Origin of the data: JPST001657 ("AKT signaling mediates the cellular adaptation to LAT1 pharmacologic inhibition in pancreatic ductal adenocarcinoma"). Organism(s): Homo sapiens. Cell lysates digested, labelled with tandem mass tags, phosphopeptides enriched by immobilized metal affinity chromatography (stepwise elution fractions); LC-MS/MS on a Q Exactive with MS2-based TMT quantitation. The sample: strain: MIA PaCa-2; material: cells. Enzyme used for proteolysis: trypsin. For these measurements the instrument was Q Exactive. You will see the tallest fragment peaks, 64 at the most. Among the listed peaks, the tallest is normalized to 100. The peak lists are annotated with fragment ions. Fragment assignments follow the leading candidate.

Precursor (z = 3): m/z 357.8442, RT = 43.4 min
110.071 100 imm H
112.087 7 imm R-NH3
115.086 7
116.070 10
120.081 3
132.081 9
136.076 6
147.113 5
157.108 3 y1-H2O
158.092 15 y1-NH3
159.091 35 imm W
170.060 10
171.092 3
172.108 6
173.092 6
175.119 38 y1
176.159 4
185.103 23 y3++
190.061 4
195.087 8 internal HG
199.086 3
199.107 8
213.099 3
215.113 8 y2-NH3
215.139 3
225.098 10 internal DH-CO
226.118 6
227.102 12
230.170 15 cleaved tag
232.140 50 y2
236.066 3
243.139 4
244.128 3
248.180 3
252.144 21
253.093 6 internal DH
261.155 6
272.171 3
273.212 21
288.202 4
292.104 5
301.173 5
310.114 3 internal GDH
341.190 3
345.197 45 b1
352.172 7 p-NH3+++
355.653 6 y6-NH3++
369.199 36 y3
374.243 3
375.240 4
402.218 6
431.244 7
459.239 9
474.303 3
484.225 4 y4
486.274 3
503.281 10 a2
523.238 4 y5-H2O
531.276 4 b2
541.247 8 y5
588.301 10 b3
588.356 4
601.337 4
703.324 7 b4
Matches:
  [TMT6plex]-DWGDHGR: almost certain
Precursor error: +1.0 ppm
Protein match: Scaffold attachment factor B1 (SAFB, Q15424)
Residues: 820-826
Protein's organism: Homo sapiens
Observed mass: 1070.511 Da